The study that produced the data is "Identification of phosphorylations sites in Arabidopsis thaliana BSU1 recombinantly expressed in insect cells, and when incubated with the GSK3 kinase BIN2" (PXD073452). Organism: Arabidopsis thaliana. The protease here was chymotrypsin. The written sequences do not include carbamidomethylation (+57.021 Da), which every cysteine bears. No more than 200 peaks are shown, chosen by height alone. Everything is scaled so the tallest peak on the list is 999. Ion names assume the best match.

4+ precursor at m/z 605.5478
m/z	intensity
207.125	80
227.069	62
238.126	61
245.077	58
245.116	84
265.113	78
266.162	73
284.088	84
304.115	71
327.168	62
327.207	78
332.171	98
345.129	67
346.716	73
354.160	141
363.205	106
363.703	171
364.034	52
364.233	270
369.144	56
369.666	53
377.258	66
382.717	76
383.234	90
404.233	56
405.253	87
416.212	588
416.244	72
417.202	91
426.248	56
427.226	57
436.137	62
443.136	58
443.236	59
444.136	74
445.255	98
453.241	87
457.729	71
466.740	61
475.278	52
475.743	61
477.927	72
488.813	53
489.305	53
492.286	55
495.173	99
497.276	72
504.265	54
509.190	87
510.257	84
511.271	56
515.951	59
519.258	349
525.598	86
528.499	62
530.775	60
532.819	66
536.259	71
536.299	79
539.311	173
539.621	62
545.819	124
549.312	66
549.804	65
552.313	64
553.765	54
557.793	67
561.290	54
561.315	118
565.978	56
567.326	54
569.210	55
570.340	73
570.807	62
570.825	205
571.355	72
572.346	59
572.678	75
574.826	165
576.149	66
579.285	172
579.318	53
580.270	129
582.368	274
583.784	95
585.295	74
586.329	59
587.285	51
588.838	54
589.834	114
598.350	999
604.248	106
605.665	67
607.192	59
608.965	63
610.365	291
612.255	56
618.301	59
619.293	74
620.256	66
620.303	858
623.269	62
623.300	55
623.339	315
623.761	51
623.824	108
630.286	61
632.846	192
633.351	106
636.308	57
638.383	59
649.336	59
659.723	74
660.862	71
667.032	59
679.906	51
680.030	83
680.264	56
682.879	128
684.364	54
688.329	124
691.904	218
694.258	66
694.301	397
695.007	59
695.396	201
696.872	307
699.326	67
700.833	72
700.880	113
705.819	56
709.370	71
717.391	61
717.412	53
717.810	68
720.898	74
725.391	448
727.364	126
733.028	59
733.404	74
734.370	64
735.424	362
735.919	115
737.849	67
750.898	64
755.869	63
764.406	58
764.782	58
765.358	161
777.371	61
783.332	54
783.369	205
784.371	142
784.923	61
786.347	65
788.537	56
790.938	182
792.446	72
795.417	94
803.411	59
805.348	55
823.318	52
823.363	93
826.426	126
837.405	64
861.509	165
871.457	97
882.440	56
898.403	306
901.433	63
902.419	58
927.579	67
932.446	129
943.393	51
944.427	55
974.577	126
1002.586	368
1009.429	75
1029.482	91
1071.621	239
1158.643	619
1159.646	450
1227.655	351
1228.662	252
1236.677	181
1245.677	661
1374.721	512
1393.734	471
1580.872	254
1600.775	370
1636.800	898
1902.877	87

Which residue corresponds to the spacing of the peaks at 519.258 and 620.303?
Taking the difference yields 101.045, in agreement with threonine (T), residue mass 101.048.

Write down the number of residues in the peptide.
Number of residues: 21.

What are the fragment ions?
245.077 → internal ED
304.115 → internal SSE
332.171 → internal PHP
364.233 → b3
404.233 → y3
405.253 → internal PPPI
416.212 → internal TDKA
445.255 → b8^2+
495.173 → internal DYTD
509.190 → internal EDYT
519.258 → y4
536.299 → b10-18^2+
579.318 → internal PPPISS
588.838 → b11^2+
598.350 → b5
620.303 → y5
623.339 → b12-18^2+
695.396 → b6
696.872 → b13^2+
765.358 → y6-18
783.369 → y6
784.371 → y6 isotope
792.446 → b7
805.348 → y14-18^2+
898.403 → y7
902.419 → y16-18^2+
1002.586 → b9
1009.429 → y8-18
1071.621 → b10-18
1158.643 → b11-18
1159.646 → b11-18 isotope
1245.677 → b12-18
1374.721 → b13-18
1636.800 → b15

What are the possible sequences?
LIHPHPPPISSSEEDYTDKAW (secure, 99%)

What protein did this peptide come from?
Serine/threonine-protein phosphatase BSU1 (BSU1, Q9LR78), residues 754 to 774; it is shared, with other genes numbering 2.

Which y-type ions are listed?
y3, y4, y5, y6 and y7.